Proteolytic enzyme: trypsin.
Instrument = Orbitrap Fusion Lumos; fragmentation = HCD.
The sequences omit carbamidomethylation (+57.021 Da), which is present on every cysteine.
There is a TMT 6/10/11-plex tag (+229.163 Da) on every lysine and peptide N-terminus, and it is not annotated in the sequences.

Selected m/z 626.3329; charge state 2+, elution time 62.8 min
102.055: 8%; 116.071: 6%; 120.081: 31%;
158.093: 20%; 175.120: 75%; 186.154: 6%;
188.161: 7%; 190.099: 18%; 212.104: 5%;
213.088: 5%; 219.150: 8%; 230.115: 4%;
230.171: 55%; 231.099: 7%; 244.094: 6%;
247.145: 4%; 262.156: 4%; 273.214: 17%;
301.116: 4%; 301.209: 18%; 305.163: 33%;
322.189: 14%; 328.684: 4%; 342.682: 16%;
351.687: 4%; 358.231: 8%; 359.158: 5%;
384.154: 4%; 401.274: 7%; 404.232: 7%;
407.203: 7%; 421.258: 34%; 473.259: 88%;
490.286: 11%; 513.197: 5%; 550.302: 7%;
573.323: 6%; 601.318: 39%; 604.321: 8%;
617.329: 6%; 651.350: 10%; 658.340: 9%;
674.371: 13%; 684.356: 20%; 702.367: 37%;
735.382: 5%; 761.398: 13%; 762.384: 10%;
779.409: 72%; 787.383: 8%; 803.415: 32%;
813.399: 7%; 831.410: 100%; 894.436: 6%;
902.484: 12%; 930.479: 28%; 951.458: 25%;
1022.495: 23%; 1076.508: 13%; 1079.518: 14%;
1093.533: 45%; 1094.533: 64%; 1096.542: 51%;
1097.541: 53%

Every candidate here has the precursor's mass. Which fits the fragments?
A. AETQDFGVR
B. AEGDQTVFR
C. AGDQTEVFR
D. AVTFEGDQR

Option C. The matched b and y ions number 3 for A, 7 for B, 15 for C and 3 for D.

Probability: 0.99
Fragment annotation: 102.055 immonium E, 120.081 immonium F, 158.093 y1-NH3, 175.120 y1, 212.104 internal QT-H2O, 213.088 internal TE-H2O, 219.150 internal VF-CO, 230.115 internal QT, 230.171 whole tag, 231.099 internal TE, 244.094 internal DQ, 247.145 internal VF, 273.214 a1, 301.116 internal GDQ, 301.209 b1, 305.163 y2-NH3, 322.189 y2, 358.231 b2, 359.158 internal QTE, 404.232 y3-NH3, 421.258 y3, 473.259 b3, 550.302 y4, 573.323 a4, 601.318 b4, 617.329 precursor-H2O++, 651.350 y5, 674.371 a5, 684.356 b5-H2O, 702.367 b5, 761.398 y6-H2O, 762.384 y6-NH3, 779.409 y6, 803.415 a6, 813.399 b6-H2O, 831.410 b6, 894.436 y7, 902.484 a7, 930.479 b7, 951.458 y8